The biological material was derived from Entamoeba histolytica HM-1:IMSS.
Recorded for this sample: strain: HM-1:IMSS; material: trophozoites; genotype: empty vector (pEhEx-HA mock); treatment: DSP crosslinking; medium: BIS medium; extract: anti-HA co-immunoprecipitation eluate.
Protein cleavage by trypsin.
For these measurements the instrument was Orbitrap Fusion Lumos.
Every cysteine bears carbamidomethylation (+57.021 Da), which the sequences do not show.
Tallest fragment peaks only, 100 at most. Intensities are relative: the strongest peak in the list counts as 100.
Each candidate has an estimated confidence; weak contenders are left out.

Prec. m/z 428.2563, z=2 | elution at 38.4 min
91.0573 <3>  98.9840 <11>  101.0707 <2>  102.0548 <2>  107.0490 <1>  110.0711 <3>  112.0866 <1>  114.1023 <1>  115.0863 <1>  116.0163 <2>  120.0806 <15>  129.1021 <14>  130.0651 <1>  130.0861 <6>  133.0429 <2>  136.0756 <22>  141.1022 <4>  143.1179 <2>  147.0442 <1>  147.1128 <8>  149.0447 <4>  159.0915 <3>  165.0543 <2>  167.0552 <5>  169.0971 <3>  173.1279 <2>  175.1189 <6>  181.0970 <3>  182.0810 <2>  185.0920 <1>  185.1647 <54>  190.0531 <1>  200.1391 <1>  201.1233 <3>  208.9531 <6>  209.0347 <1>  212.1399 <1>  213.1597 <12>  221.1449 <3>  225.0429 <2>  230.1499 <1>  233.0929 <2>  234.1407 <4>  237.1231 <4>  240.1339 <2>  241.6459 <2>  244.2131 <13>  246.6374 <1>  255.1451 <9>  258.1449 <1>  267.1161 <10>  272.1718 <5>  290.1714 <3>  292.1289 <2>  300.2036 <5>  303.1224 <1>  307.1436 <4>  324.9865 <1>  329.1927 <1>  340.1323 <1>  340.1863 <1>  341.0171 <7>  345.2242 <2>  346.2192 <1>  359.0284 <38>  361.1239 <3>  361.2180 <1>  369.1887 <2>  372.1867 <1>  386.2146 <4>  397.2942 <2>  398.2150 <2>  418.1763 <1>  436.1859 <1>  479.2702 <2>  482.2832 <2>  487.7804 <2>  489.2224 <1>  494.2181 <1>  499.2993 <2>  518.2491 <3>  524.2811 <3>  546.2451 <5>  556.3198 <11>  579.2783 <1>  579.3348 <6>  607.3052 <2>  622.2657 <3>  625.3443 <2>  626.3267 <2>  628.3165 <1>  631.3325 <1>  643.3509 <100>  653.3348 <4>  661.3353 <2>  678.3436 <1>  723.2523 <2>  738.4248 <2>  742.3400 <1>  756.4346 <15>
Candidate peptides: {"VLSGLNPR": 0.99}
Modifications: none | Formula: C37H66N12O11 | Precursor error: +0.8 ppm | Explained intensity: 44% | Protein: Uncharacterized protein (EHI_148240, C4LSZ4) | Organism: Entamoeba histolytica
Peak assignments: y1 +R at 175.1189, y2 +P at 272.1718, y3 +N at 386.2146, y4 +L at 499.2993, y5 +G at 556.3198, y6 +S at 643.3509, y7 +L at 756.4346, b2 +VL at 213.1597, y2-NH3 at 255.1451, y3-NH3 at 369.1887, y6-H2O at 625.3443, y6-NH3 at 626.3267, y7-H2O at 738.4248, a2 at 185.1647, internal LS-CO at 173.1279, internal LS at 201.1233, internal LSG-H2O at 240.1339, internal LSG at 258.1449, internal SGLN at 372.1867, imm R-NH3 at 112.0866